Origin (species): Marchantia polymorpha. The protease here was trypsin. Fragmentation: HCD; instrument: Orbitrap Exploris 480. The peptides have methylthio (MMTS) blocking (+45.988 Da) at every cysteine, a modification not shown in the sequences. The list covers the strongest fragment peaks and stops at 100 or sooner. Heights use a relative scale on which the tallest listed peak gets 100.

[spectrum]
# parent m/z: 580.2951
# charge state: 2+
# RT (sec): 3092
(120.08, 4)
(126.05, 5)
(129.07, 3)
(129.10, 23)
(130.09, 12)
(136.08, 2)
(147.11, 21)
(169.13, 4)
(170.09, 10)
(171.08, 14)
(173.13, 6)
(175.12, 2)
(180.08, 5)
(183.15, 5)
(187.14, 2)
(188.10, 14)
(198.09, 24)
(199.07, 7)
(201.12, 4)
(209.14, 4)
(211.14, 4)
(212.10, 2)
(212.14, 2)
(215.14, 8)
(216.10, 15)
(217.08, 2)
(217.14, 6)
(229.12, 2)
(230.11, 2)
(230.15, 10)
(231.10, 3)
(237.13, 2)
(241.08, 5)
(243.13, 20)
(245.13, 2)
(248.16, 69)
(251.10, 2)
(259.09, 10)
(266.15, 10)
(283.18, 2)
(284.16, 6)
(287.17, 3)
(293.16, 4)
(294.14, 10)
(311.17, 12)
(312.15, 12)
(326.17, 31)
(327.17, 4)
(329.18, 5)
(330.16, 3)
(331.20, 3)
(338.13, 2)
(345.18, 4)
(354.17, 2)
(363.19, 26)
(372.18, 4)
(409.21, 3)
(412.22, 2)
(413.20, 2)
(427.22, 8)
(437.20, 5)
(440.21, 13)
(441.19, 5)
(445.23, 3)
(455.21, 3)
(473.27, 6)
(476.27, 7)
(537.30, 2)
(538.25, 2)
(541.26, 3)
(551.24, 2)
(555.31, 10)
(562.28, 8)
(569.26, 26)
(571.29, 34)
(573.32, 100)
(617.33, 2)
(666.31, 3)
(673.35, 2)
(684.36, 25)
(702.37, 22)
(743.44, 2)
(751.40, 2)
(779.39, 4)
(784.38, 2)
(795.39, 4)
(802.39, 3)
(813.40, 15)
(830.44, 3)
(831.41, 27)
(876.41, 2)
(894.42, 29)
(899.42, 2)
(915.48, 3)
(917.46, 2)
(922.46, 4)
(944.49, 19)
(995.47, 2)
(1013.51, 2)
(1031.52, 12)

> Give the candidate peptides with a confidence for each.
QSLEEPLDTK
Estimated confidence: 0.99

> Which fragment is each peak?
y1-H2O+ 129.10, y1-NH3+ 130.09, y1+ 147.11, internal SL-CO 173.13, internal PL-CO 183.15, a2+ 188.10, b2-H2O+ 198.09, b2-NH3+ 199.07, internal SL 201.12, internal PL 211.14, internal LE-CO 215.14, b2+ 216.10, internal DT 217.08, internal LD 229.12, y2-H2O+ 230.15, internal EE-CO 231.10, internal EE-H2O 241.08, internal LE 243.13, y2+ 248.16, internal EE 259.09, y5++ 287.17, b3-H2O+ 311.17, b3-NH3+ 312.15, internal PLD 326.17, b3+ 329.18, internal SLE 330.16, y3-H2O+ 345.18, internal LEE-H2O 354.17, y3+ 363.19, internal LEE 372.18, internal PLDT 427.22, b4-H2O+ 440.21, b4-NH3+ 441.19, internal EPLD 455.21, y4+ 476.27, y5-H2O+ 555.31, b5-H2O+ 569.26, prec-H2O++ 571.29, y5+ 573.32, b6-H2O+ 666.31, y6-H2O+ 684.36, y6+ 702.37, b7-H2O+ 779.39, y7-H2O+ 813.40, y7+ 831.41, b8-H2O+ 894.42, y8+ 944.49, b9-H2O+ 995.47, y9-H2O+ 1013.51, y9+ 1031.52

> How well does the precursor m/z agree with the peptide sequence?
Error -1.0 ppm vs. calculated m/z 580.2957.